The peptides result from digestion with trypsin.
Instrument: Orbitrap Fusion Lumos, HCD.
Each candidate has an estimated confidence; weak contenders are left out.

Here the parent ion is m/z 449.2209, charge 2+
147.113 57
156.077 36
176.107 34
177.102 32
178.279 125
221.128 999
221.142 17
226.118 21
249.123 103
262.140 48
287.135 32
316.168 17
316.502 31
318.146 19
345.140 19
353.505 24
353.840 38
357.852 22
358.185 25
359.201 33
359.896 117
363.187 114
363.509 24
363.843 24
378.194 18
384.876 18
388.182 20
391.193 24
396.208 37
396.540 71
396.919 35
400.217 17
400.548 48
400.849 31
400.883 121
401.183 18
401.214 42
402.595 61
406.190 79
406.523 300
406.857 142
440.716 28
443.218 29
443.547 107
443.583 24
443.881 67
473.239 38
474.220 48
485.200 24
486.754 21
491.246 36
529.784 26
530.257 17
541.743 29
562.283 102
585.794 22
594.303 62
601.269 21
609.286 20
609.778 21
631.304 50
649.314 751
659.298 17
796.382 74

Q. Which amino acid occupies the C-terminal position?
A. K, that is, lysine.

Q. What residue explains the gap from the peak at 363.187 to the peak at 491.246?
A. The difference is 128.059, which corresponds to glutamine (Q), residue mass 128.059.

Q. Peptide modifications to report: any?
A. None.

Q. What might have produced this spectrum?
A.
  TFSAQTDK (0.99)

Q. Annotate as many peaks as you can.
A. 147.113 = y1, 262.140 = y2, 363.187 = y3, 491.246 = y4, 562.283 = y5, 649.314 = y6, 796.382 = y7, 249.123 = b2, 473.239 = y4-H2O, 474.220 = y4-NH3, 631.304 = y6-H2O, 318.146 = b3-H2O, 221.128 = a2, 287.135 = internal SAQ, 345.140 = internal QTD, 388.182 = internal SAQT